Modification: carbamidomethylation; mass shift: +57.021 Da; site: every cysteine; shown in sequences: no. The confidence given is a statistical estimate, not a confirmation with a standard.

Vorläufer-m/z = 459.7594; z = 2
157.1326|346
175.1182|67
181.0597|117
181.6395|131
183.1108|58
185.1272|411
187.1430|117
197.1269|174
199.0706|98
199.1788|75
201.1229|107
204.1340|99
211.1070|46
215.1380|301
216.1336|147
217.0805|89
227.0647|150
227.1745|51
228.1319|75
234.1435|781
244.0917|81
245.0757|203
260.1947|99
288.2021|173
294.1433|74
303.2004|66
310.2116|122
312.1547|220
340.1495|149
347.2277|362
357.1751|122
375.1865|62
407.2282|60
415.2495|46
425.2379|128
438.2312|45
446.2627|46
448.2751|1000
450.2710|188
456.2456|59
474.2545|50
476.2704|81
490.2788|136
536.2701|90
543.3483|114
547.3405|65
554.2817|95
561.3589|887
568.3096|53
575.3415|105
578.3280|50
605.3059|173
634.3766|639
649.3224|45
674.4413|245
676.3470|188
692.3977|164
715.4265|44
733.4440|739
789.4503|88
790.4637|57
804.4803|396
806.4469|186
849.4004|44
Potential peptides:
#1 EDILTISK	99%
Modified residues: none
Elemental formula: C40H71N9O15
Share of listed intensity explained: 37%
Bond coverage: 5 of 7
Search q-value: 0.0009
Protein: Dynein light chain 1, cytoplasmic (DYN2, Q02647)
Residues: 22-29
Organism: Saccharomyces cerevisiae
Observed mass: 917.504 Da
Stretches of unproven order: E1-D2, S7-K8
Assigned peaks: 448.2751: y4, 561.3589: y5, 234.1435: y2, 347.2277: y3, 674.4413: y6, 245.0757: b2, 227.0647: b2-H2O, 340.1495: b3-H2O, 216.1336: y2-H2O, 543.3483: y5-H2O, 554.2817: b5-H2O, 217.0805: a2
Further peaks fit a co-eluting peptide: LNEIFVGK, 2+, precursor 460.26. Ions: 204.1340: y2, 228.1319: b2, 303.2004: y3, 357.1751: b3, 450.2710: y4, 692.3977: y6

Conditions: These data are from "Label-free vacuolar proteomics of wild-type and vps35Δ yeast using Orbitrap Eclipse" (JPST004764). The sample originates from Saccharomyces cerevisiae. Recorded for this sample: strain: BY4741; material: isolated vacuoles; genotype: vps35 deletion; time: stationary phase. Cleaved with trypsin. The peptide ions were fragmented by HCD; the mass spectrometer was Orbitrap Eclipse.